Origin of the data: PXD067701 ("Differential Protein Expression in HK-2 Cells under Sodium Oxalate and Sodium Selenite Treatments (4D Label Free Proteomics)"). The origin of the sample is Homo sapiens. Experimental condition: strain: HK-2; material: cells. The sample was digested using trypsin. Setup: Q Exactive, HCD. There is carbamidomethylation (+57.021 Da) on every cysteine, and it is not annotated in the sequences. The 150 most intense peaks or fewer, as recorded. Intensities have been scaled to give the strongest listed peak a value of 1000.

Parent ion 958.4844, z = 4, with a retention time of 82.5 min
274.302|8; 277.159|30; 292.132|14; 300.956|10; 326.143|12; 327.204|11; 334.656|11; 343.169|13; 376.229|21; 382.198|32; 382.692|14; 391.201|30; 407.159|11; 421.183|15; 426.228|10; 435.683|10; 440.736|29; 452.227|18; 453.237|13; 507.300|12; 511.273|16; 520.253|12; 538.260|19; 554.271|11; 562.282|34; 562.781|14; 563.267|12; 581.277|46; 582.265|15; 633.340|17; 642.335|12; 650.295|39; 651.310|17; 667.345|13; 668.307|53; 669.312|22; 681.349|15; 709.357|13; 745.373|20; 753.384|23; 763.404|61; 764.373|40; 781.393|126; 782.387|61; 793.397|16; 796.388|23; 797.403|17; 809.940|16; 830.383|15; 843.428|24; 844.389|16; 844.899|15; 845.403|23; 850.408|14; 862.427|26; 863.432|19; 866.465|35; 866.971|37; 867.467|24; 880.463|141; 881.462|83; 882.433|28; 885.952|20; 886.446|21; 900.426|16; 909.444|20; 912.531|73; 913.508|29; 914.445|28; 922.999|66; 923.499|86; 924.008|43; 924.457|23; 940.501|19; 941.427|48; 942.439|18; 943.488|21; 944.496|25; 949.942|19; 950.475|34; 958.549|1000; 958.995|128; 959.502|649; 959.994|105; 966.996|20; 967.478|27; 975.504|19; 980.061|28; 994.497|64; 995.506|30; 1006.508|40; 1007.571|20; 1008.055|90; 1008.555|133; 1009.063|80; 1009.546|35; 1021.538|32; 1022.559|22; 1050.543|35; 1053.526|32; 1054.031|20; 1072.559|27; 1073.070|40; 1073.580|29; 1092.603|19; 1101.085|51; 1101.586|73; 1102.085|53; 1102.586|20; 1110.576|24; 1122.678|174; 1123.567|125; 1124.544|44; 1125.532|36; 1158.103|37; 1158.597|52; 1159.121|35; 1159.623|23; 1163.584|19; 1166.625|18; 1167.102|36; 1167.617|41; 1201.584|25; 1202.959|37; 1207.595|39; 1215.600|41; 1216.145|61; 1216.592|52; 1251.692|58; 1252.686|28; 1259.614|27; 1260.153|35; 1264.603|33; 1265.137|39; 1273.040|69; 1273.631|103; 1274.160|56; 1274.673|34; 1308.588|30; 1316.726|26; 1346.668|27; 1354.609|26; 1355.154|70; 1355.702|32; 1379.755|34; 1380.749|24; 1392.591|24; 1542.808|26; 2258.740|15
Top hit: HTNVESLVNEYDDNGEGIILFRPSHLTNKFEDK (probable, 90%)
Mods: none | Chemical formula: C168H256N46O57 | Monoisotopic mass: 3829.8547 Da | Mass error: +14.0 ppm | Bonds covered: 16 of 32 | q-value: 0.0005 | Protein: Protein disulfide-isomerase A3 (PDIA3, P30101) | Residues: 186-218 | Taxon: Homo sapiens | Measured neutral mass: 3829.908 Da | Cleavage: one end was not made by the enzyme
Fragment assignments: 880.463 [b8], 1008.555 [y17(2+) isotope], 781.393 [b7], 1008.055 [y17(2+)], 923.499 [y15(2+) isotope], 881.462 [b8 isotope], 1009.063 [y17(2+) 2nd isotope], 1101.586 [y19(2+) isotope], 922.999 [y15(2+)], 994.497 [b9], 1102.085 [y19(2+) 2nd isotope], 668.307 [b6], 1158.597 [y20(2+) isotope], 1101.085 [y19(2+)], 581.277 [b5], 924.008 [y15(2+) 2nd isotope], 1215.600 [y21(2+)], 1073.070 [y18(2+) isotope], 764.373 [b7-NH3], 650.295 [b6-H2O], 866.971 [y14(2+) isotope], 1158.103 [y20(2+)], 866.465 [y14(2+)], 562.282 [b10(2+)], 1264.603 [y22-NH3(2+)], 382.198 [b7-H2O(2+)], 391.201 [b7(2+)], 995.506 [b9 isotope], 440.736 [b8(2+)], 1073.580 [y18(2+) 2nd isotope], 1072.559 [y18(2+)], 862.427 [b8-H2O], 1201.584 [y10-NH3], 867.467 [y14(2+) 2nd isotope], 669.312 [b6 isotope], 1102.586 [y19(2+) 3rd isotope], 863.432 [b8-H2O isotope], 538.260 [y4], 452.227 [b4], 809.940 [y13(2+)], 562.781 [b10(2+) isotope], 563.267 [b5-H2O], 326.143 [b6-NH3(2+)], 407.159 [NEY internal], 327.204 [LVN internal], 334.656 [b6(2+)]